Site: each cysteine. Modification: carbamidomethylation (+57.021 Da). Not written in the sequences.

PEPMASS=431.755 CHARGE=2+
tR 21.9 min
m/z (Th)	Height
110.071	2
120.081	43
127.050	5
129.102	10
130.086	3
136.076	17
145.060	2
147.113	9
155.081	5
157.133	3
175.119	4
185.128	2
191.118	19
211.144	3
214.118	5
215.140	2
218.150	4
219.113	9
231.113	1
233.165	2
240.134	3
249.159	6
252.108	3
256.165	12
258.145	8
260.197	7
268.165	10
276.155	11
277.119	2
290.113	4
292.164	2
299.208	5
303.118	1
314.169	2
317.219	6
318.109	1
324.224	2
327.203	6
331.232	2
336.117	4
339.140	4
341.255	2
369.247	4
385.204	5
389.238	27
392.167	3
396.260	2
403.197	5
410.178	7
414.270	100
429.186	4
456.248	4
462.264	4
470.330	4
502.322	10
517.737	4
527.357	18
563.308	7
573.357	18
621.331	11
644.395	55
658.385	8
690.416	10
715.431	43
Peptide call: FAAAILEK [99%]
Molecular formula: C41H67N9O11; Calculated monoisotopic mass: 861.4960 Da; Share of listed intensity explained: 49%; Bond coverage: 7 of 7; Protein: Isocitrate lyase (PPAR00522_LOCUS6381, A0A7S0YDB3); Protein positions: 59-66; Precursor neutral mass: 861.495 Da; Stretches of unproven order: none
Annotated peaks: 147.11 y1 +K | 276.16 y2 +E | 389.24 y3 +L | 502.32 y4 +I | 573.36 y5 +A | 644.40 y6 +A | 715.43 y7 +A | 219.11 b2 +FA | 129.10 y1-H2O | 130.09 y1-NH3 | 258.15 y2-H2O | 191.12 a2 | 157.13 internal AI-CO | 185.13 internal AI | 214.12 internal AAA | 256.17 internal AAI | 327.20 internal AAAI | 369.25 internal AAIL | 120.08 imm F
Apparently also in the isolation window: GDYIPGLK, 2+, precursor 431.74. Ions: 260.20 y2 | 317.22 y3 | 336.12 b3 | 414.27 y4 | 527.36 y5 | 690.42 y6

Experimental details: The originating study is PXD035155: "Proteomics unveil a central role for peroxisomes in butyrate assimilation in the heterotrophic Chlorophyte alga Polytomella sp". Sample from Polytomella sp. SAG 198.80. Sample conditions: strain: SAG 198.80; material: cells; medium: HBP medium with butyrate (1 gC/L); time: exponential growth phase. Cleavage enzyme: trypsin. Acquired on Q Exactive HF.